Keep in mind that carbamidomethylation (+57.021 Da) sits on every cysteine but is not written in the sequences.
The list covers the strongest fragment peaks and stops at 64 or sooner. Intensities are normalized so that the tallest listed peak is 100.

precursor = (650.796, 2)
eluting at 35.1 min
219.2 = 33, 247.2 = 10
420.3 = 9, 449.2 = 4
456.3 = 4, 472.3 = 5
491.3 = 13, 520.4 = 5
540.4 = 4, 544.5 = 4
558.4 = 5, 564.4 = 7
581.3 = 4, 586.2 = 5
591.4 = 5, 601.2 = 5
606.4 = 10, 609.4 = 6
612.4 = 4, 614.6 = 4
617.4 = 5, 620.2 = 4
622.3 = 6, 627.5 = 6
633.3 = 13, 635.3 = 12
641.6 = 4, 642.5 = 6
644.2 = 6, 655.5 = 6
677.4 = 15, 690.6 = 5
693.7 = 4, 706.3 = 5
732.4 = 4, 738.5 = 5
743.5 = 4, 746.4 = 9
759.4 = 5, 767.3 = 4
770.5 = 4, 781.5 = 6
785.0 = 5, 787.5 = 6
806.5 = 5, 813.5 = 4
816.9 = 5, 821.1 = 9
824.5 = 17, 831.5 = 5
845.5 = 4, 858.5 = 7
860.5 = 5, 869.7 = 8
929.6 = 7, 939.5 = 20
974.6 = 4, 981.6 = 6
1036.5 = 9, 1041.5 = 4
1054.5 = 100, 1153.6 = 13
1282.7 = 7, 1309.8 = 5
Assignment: FVDDFADAWSK 99%
Bonds covered: 8 of 10
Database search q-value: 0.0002
Interpreted peaks: a2 at 219.2 | b2 at 247.2 | y3 at 420.3 | a4 at 449.2 | y4 at 491.3 | y5 at 606.4 | y6 at 677.4 | y7-H2O at 806.5 | y7 at 824.5 | y8 at 939.5 | y9-H2O at 1036.5 | y9 at 1054.5 | y10 at 1153.6

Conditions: Conditions of this sample: run type: fraction series; organism: Candidatus Nanohaloarchaeum antarcticus with Halorubrum lacusprofundi (enrichment co-culture); material: cells (whole cell protein extract); extract: SDS-PAGE gel slice, in-gel trypsin digest; fraction: gel slice 95-175 kDa. Proteolysis was carried out with trypsin. What were the spectra measured on? Orbitrap Fusion Lumos. The fragment scans are low resolution (about ±0.5 m/z).